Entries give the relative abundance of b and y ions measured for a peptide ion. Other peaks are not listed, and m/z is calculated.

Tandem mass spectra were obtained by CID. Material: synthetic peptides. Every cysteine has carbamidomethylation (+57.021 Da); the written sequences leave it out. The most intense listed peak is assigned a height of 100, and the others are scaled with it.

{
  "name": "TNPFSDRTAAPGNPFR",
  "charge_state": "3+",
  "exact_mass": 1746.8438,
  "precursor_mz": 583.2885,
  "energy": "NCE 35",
  "m_z": [175.119, 216.098, 267.145, 295.656, 313.151, 322.187, 344.182, 379.701, 409.693, 415.219, 419.240, 460.217, 460.219, 495.736, 531.254, 533.283, 543.794, 547.251, 590.305, 601.307, 608.291, 644.823, 662.278, 665.313, 687.357, 718.357, 758.394, 766.884, 818.379, 829.432, 919.427, 930.479, 990.464, 1061.501],
  "rel": [1, 7, 1, 1, 1, 1, 16, 3, 1, 1, 1, 1, 1, 4, 21, 2, 1, 2, 2, 1, 1, 4, 1, 1, 16, 2, 4, 100, 1, 4, 1, 1, 1, 4],
  "label": ["y_1", "b_2", "y_4++", "y_5++", "b_3", "y_2", "y_6++", "y_7++", "b_7++", "y_8++", "y_3", "b_8++", "b_4", "b_9++", "b_10++", "y_4", "y_10++", "b_5", "y_5", "y_11++", "b_12++", "y_12++", "b_6", "b_13++", "y_6", "y_13++", "y_7", "y_14++", "b_7", "y_8", "b_8", "y_9", "b_9", "b_10"]
}

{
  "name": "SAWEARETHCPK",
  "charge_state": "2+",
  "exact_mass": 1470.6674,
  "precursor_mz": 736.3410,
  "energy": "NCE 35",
  "m_z": [244.166, 345.156, 386.176, 404.196, 466.217, 474.198, 499.745, 534.747, 541.255, 545.235, 564.267, 614.762, 642.303, 657.306, 663.288, 692.825, 701.337, 771.345, 830.379, 927.447, 931.427, 998.484, 1068.486, 1127.526, 1228.516, 1313.606, 1325.569],
  "rel": [51, 3, 12, 45, 1, 6, 28, 25, 16, 1, 5, 62, 30, 32, 8, 9, 12, 9, 32, 7, 28, 20, 100, 6, 97, 3, 1],
  "label": ["y_2", "b_3", "y_6++", "y_3", "b_8++", "b_4", "y_8++", "b_9++", "y_4", "b_5", "y_9++", "b_10++", "y_5", "y_10++", "b_11++", "y_11++", "b_6", "y_6", "b_7", "y_7", "b_8", "y_8", "b_9", "y_9", "b_10", "y_10", "b_11"]
}

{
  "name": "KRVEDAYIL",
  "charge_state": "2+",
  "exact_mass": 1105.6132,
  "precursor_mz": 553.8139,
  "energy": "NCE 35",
  "m_z": [245.186, 257.161, 285.203, 314.674, 350.193, 384.272, 408.249, 431.725, 479.286, 488.267, 513.314, 594.313, 628.341, 699.378, 723.356, 822.424, 862.442, 975.526, 978.525],
  "rel": [6, 1, 1, 1, 2, 1, 1, 17, 6, 100, 5, 1, 8, 6, 1, 1, 23, 5, 1],
  "label": ["y_2", "b_4++", "b_2", "b_5++", "b_6++", "b_3", "y_3", "b_7++", "y_4", "b_8++", "b_4", "y_5", "b_5", "b_6", "y_6", "y_7", "b_7", "b_8", "y_8"]
}

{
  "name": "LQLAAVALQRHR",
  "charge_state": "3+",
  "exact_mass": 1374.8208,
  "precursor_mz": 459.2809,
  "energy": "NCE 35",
  "m_z": [175.119, 242.150, 298.672, 312.178, 355.214, 355.234, 390.733, 426.271, 440.267, 468.279, 475.786, 497.308, 511.304, 567.846, 596.338, 596.377, 601.362, 631.876, 667.414, 709.422, 780.459, 780.498, 908.556, 1064.657],
  "rel": [1, 12, 1, 1, 3, 3, 1, 1, 5, 1, 5, 1, 15, 100, 2, 2, 1, 5, 1, 1, 1, 1, 1, 1],
  "label": ["y_1", "b_2", "y_4++", "y_2", "y_5++", "b_3", "y_6++", "b_4", "y_7++", "y_3", "y_8++", "b_5", "y_9++", "y_10++", "y_4", "b_6", "b_11++", "y_11++", "b_7", "y_5", "y_6", "b_8", "b_9", "b_10"]
}

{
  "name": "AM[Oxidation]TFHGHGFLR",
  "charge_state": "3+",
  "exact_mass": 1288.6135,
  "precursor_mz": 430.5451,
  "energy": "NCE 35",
  "m_z": [175.119, 218.139, 219.080, 246.650, 288.203, 315.180, 320.127, 331.142, 343.690, 399.671, 412.220, 435.271, 467.196, 485.754, 492.293, 501.716, 536.278, 558.258, 604.255, 609.795, 629.352, 661.276, 686.373, 798.335, 823.432, 970.501],
  "rel": [2, 1, 6, 1, 1, 2, 3, 1, 7, 10, 26, 1, 1, 8, 10, 1, 100, 2, 2, 9, 1, 1, 3, 1, 1, 1],
  "label": ["y_1", "y_3++", "b_2", "y_4++", "y_2", "y_5++", "b_3", "b_6++", "y_6++", "b_7++", "y_7++", "y_3", "b_4", "y_8++", "y_4", "b_9++", "y_9++", "b_10++", "b_5", "y_10++", "y_5", "b_6", "y_6", "b_7", "y_7", "y_8"]
}